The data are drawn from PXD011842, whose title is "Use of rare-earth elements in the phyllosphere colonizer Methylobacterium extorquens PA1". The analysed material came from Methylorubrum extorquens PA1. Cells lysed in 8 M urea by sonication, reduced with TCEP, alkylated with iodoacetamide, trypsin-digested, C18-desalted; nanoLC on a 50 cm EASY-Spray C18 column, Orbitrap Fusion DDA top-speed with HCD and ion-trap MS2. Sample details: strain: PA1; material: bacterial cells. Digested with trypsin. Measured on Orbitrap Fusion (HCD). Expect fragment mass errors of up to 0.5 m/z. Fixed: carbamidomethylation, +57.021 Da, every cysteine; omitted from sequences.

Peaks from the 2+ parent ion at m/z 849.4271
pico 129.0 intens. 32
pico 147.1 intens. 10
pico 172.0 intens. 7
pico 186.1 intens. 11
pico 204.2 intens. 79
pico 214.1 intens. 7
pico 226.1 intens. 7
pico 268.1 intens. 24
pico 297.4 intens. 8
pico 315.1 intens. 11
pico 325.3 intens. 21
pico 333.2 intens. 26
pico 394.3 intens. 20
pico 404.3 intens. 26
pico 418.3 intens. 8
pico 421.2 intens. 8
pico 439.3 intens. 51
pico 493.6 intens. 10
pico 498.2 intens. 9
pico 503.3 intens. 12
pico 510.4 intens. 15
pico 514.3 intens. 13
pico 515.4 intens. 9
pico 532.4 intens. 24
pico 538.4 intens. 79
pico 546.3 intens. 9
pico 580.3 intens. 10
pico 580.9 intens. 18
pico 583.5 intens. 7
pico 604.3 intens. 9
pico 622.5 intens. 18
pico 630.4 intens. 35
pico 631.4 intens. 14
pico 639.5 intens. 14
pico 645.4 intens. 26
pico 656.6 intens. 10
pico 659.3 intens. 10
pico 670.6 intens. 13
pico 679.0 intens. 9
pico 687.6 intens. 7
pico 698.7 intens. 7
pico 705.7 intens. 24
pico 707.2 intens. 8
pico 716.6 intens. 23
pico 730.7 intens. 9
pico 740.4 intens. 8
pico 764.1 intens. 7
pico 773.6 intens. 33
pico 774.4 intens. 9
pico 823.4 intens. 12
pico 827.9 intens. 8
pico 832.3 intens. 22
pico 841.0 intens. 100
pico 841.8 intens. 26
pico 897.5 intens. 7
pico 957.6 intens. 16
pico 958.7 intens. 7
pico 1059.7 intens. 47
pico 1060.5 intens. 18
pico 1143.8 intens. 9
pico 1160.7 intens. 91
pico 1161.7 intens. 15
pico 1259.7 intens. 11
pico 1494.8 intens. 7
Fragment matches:
147.1: y1 +K
204.2: y2 +G
333.2: y3 +E
404.3: y4 +A
532.4: y5 +Q
645.4: y6 +L
773.6: y7 +K
1059.7: y10 +GND
1160.7: y11 +T
580.9: y11 2+
1259.7: y12 +V
630.4: y12 2+
687.6: y13 2+ +N
268.1: b3 +[-17.0265]-QGV
325.3: b4 +G
439.3: b5 +N
538.4: b6 +V
639.5: b7 +T
1494.8: b15
129.0: y1-H2O
514.3: y5-H2O
421.2: b5-H2O
622.5: b7-NH3
297.4: a4
510.4: a6
897.5: a10
1161.7: y11 13C
Putative IDs:
1. [-17.0265]-QGVGNVTGNDKLQAEGK	0.99
Modifications: cyclisation to pyroglutamate on the N-terminus | Formula: C70H116N22O27 | Theoretical neutral mass: 1696.8380 Da | Precursor error: +1.0 ppm | Share of listed intensity explained: 59% | Source protein: CsbD family protein (BK022_12065, A0A1S1P5K7) | Residues whose order the peaks leave open: Q1-V3, G8-D10